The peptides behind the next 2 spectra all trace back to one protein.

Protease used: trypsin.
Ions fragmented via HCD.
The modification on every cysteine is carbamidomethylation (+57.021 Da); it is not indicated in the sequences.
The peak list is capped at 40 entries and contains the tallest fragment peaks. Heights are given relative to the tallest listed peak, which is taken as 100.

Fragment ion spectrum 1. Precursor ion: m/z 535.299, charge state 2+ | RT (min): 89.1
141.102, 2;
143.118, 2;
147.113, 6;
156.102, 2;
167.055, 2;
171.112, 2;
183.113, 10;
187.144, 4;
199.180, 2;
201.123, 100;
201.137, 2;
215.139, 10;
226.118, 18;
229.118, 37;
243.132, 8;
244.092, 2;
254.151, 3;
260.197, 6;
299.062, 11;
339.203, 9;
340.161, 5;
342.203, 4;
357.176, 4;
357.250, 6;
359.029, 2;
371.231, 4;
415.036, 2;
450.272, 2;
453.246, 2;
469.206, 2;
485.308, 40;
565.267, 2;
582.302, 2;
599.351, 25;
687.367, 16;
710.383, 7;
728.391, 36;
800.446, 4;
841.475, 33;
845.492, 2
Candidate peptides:
1. DLLENPQLK | 99%
Fragment assignments: 147.113 -> y1, 260.197 -> y2, 485.308 -> y4, 599.351 -> y5, 728.391 -> y6, 841.475 -> y7, 229.118 -> b2, 342.203 -> b3, 371.231 -> y3-NH3, 710.383 -> y6-H2O, 201.123 -> a2, 215.139 -> internal LE-CO, 226.118 -> internal PQ, 243.132 -> internal LE, 244.092 -> internal EN, 339.203 -> internal PQL, 340.161 -> internal NPQ, 357.176 -> internal LEN, 453.246 -> internal NPQL, 469.206 -> internal ENPQ

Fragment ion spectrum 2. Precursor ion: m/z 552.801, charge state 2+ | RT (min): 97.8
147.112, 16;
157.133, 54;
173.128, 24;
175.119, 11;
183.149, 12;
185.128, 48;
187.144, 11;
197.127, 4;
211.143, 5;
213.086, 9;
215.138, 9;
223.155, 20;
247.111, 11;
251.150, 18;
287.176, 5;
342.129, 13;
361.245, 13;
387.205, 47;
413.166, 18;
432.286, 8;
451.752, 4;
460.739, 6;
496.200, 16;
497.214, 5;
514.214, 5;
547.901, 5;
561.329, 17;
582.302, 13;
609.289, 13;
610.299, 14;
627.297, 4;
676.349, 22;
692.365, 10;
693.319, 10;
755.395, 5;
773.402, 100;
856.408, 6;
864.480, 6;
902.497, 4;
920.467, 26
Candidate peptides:
1. ALFPDEATLK | 99%
Fragment assignments: 147.112 -> y1, 361.245 -> y3, 676.349 -> y6, 773.402 -> y7, 387.205 -> y7++, 920.467 -> y8, 460.739 -> y8++, 185.128 -> b2, 755.395 -> y7-H2O, 157.133 -> a2, 187.144 -> internal TL-CO, 197.127 -> internal TL-H2O, 213.086 -> internal PD, 215.138 -> internal TL, 342.129 -> internal PDE, 413.166 -> internal PDEA, 514.214 -> internal PDEAT, 627.297 -> internal PDEATL

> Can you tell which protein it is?
Uncharacterized protein (B9G79_11670, A0A1Z3N9Q2, Bdellovibrio bacteriovorus).

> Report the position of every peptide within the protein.
DLLENPQLK (148-156), ALFPDEATLK (309-318).

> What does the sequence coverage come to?
Out of 343 residues, 19; that is 6%.